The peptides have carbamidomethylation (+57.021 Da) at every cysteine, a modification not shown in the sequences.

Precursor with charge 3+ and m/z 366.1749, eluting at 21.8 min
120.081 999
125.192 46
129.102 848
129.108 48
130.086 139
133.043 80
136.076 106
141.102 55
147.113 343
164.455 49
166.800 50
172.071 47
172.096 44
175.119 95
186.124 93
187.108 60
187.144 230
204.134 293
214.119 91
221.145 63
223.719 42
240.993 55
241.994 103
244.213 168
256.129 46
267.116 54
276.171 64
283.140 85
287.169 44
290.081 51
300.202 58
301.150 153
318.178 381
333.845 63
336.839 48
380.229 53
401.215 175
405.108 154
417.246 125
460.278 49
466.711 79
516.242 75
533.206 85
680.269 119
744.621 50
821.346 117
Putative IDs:
- FKCEDVNGK (confidence 99%)
Modifications: only the fixed ones | Formula: C46H73N13O16S | Monoisotopic mass: 1095.5019 Da | Error: +0.9 ppm | Matched intensity: 69% | Residues the ladder does not order: F1-K2, C3-D5
Marked peaks:
  120.081 imm(F)
  129.102 y_1-H2O
  130.086 y_1-NH3
  133.043 imm(C(cam))
  147.113 y_1
  172.071 internal NG
  186.124 y_2-H2O
  187.108 y_2-NH3
  204.134 y_2
  214.119 internal VN
  276.171 b_2
  290.081 internal CE
  301.150 y_3-NH3
  318.178 y_3
  405.108 internal CED
  417.246 y_4
  466.711 y_8-NH3++
  533.206 internal KCED
  680.269 b_5
  821.346 y_7

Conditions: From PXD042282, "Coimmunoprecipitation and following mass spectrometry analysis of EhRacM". Biological source: Entamoeba histolytica HM-1:IMSS. The sample: strain: HM-1:IMSS; material: trophozoites; genotype: HA-EhRacM overexpression; treatment: DSP crosslinking; medium: BIS medium; extract: anti-HA co-immunoprecipitation eluate. Proteins were proteolysed with trypsin. The data come from Orbitrap Fusion Lumos.